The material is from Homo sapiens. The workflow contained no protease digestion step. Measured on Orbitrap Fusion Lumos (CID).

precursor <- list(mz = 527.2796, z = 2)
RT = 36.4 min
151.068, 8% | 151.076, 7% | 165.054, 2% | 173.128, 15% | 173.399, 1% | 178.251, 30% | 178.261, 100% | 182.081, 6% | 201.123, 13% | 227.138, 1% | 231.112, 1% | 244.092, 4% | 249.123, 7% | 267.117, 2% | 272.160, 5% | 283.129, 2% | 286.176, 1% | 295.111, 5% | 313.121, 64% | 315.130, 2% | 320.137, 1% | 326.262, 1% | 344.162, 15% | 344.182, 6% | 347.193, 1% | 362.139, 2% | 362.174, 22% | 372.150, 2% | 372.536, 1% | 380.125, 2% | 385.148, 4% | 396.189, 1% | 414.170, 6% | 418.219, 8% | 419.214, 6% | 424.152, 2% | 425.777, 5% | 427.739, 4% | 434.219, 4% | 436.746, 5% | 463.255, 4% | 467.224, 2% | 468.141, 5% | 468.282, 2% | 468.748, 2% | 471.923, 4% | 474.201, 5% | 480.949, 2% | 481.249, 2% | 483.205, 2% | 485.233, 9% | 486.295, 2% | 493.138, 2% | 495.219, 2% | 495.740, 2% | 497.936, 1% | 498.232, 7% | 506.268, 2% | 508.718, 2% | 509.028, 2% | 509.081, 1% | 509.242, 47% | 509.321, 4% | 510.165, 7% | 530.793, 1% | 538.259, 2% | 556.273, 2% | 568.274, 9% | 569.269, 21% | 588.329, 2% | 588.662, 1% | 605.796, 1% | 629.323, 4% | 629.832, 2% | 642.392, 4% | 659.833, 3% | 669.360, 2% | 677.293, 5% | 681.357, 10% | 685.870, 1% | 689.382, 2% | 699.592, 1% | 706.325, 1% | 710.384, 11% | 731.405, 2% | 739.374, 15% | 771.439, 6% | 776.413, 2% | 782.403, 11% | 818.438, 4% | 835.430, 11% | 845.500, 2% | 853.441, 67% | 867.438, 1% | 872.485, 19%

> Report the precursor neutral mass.
The expression (m/z − 1.00728) × 2 evaluates to 1052.545 Da.

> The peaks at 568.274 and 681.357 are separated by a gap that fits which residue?
Delta = 113.083; match: leucine or isoleucine (L/I) (residue mass 113.084).

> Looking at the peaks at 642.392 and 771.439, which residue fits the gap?
Gap of 129.047 observed, consistent with residue mass 129.043 for glutamate (E).

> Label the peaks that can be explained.
ion	m/z
y1	182.081
y2	283.129
y4	568.274
y5	681.357
y6	782.403
y7	853.441
b2	201.123
b3	272.160
b5	486.295
b6	642.392
b7	771.439
b8	872.485
b8^2	436.746
y7-18	835.430
y7-18^2	418.219
b5-18	468.282
b8-18^2	427.739
a2	173.128
int ATL	286.176

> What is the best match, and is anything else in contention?
TVATLRETY
Estimated confidence: 90%

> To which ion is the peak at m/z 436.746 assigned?
The ion b8^2 gives the peak at m/z 436.746; it corresponds to the first 8 residues (TVATLRET), charge 2+.